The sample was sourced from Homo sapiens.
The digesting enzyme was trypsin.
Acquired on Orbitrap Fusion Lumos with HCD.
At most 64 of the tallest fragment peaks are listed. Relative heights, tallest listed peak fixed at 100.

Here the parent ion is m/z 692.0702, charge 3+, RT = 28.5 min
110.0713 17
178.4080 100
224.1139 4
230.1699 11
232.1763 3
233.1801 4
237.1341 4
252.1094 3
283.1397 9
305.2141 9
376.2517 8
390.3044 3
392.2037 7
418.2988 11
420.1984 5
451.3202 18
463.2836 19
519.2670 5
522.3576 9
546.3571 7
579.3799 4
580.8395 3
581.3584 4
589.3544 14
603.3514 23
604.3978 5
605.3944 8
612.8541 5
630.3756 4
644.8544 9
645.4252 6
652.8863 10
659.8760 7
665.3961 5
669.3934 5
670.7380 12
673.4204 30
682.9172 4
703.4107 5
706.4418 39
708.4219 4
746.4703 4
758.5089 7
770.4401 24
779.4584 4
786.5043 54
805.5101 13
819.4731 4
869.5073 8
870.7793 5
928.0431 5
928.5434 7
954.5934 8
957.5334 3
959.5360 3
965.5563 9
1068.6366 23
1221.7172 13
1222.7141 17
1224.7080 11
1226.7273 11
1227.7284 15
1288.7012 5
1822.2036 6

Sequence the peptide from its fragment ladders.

The precursor has m/z 692.0702 and charge 3+, which gives a neutral mass of 2073.189 Da.

Here is the y series, read from the C-terminus and starting from water plus a proton (19.018):
y1 451.3202: +432.3024 = K(+304.21)
y2 522.3576: +71.0374 = A
y3 669.3934: +147.0358 = M(+15.99)
y4 770.4401: +101.0467 = T
y5 869.5073: +99.0672 = V
y ion 1288.7012: +419.1939 = an unread stretch
Taking the last y ion from MH+ leaves 785.49 = an unread stretch

b series from the N-terminal end, starting value H+ (1.007):
b1 376.2517: +375.2444 = A with the terminal +304.21
b2 463.2836: +87.0319 = S
b4 673.4204: +210.1368 = a gap that may be L/I + P (this step gives no order)
b5 786.5043: +113.0839 = L/I
b7 954.5934: +168.0891 = a gap that may be A + P (this step gives no order)
b8 1068.6366: +114.0432 = N

The complement of y 869.5073 lies 137.06 from b 1068.6366: H

These steps get as far as [TMTpro]-AS[210.1368]L[168.0891]NHVTM[Oxidation]AK[TMTpro], leaving the gaps open. L is written for L/I.

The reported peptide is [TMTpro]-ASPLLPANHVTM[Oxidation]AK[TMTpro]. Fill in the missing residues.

210.1368 = PL (calculated 210.137)
168.0891 = PA (calculated 168.090)
The peptide's calculated mass is 2073.190 Da.

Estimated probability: 99%
Identified fragments: 110.0713 (immonium H); 283.1397 (int PAN); 305.2141 (cleaved tag); 376.2517 (b1); 420.1984 (int PANH); 451.3202 (y1); 463.2836 (b2); 519.2670 (int PANHV); 522.3576 (y2); 603.3514 (b9++); 605.3944 (y3-CH4SO); 612.8541 (y9-CH4SO++); 644.8544 (y9++); 645.4252 (a4); 652.8863 (b10++); 669.3934 (y3); 670.7380 (precursor-CH4SO+++); 673.4204 (b4); 703.4107 (b11++); 706.4418 (y4-CH4SO); 758.5089 (a5); 770.4401 (y4); 786.5043 (b5); 805.5101 (y5-CH4SO); 869.5073 (y5); 954.5934 (b7); 1068.6366 (b8); 1224.7080 (y9-CH4SO); 1288.7012 (y9)